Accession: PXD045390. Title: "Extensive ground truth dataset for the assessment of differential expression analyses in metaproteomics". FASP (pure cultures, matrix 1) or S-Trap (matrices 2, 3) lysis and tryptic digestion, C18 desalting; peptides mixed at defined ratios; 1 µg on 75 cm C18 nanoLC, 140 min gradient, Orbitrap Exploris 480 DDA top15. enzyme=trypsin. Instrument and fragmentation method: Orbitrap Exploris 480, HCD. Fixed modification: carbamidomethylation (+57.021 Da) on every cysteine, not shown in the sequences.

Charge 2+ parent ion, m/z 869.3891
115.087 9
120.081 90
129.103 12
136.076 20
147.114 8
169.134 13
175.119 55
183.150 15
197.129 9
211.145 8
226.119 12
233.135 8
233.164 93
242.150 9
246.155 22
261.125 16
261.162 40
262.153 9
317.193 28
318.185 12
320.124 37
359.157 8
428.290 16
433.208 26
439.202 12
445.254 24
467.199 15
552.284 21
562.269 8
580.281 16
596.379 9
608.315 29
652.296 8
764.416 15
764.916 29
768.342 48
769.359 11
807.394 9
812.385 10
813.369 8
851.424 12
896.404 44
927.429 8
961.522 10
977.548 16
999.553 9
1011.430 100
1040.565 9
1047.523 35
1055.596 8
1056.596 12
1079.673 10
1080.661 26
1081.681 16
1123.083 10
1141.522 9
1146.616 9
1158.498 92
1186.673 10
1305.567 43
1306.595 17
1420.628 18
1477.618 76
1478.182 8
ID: LFGDFFDQCYQAAR (very high)
Mods: only the fixed ones; Precursor mass error: +1.1 ppm; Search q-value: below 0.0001; Order not fixed by the main ion series: L1-F2
Marked peaks:
115.087 9 unknown
120.081 90 immonium F
129.103 12 unknown
136.076 20 immonium Y
147.114 8 unknown
169.134 13 unknown
175.119 55 y1
183.150 15 unknown
197.129 9 unknown
211.145 8 unknown
226.119 12 unknown
233.135 8 unknown
233.164 93 a2
242.150 9 unknown
246.155 22 y2
261.125 16 unknown
261.162 40 b2
262.153 9 unknown
317.193 28 y3
318.185 12 b3
320.124 37 internal FGD
359.157 8 unknown
428.290 16 unknown
433.208 26 b4
439.202 12 unknown
445.254 24 y4
467.199 15 unknown
552.284 21 a5
562.269 8 b5-H2O
580.281 16 b5
596.379 9 unknown
608.315 29 y5
652.296 8 unknown
764.416 15 unknown
764.916 29 unknown
768.342 48 y6
769.359 11 unknown
807.394 9 unknown
812.385 10 unknown
813.369 8 unknown
851.424 12 unknown
896.404 44 y7
927.429 8 unknown
961.522 10 unknown
977.548 16 unknown
999.553 9 unknown
1011.430 100 y8
1040.565 9 unknown
1047.523 35 unknown
1055.596 8 unknown
1056.596 12 unknown
1079.673 10 unknown
1080.661 26 unknown
1081.681 16 unknown
1123.083 10 unknown
1141.522 9 unknown
1146.616 9 unknown
1158.498 92 y9
1186.673 10 unknown
1305.567 43 y10
1306.595 17 unknown
1420.628 18 unknown
1477.618 76 y12
1478.182 8 unknown